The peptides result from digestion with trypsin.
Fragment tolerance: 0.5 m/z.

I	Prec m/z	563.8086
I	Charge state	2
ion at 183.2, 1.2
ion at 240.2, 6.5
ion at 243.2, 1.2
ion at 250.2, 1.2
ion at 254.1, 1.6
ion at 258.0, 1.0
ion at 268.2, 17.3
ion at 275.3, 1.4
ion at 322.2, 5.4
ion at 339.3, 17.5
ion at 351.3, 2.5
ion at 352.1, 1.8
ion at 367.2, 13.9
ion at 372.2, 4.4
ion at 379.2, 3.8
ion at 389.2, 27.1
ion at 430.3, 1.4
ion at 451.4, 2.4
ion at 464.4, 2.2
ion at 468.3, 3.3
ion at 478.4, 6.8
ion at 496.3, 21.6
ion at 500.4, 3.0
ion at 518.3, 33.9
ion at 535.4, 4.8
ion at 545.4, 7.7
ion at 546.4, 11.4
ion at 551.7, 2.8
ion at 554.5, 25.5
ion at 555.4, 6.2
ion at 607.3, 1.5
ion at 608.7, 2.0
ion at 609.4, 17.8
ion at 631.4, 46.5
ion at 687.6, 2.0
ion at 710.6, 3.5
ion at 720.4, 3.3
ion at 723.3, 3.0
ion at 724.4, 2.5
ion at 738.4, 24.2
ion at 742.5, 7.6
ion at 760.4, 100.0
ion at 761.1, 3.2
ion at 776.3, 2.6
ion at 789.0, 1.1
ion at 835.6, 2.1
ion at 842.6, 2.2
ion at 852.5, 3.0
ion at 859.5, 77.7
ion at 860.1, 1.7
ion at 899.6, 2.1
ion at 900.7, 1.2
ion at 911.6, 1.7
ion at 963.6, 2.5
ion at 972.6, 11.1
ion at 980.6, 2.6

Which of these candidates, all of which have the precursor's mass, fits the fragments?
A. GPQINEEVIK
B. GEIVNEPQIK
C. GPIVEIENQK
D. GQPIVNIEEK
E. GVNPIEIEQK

C, that is, GPIVEIENQK. How many b and y ions match? 3 for A, 2 for B, 16 for C, 4 for D and 5 for E.

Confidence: confident, 99%
Assigned peaks: 389.2 = y3, 518.3 = y4, 631.4 = y5, 760.4 = y6, 859.5 = y7, 972.6 = y8, 535.4 = y9++, 268.2 = b3, 367.2 = b4, 496.3 = b5, 609.4 = b6, 738.4 = b7, 852.5 = b8, 980.6 = b9, 372.2 = y3-NH3, 742.5 = y6-H2O, 250.2 = b3-H2O, 478.4 = b5-H2O, 720.4 = b7-H2O, 835.6 = b8-NH3, 963.6 = b9-NH3, 240.2 = a3, 339.3 = a4, 468.3 = a5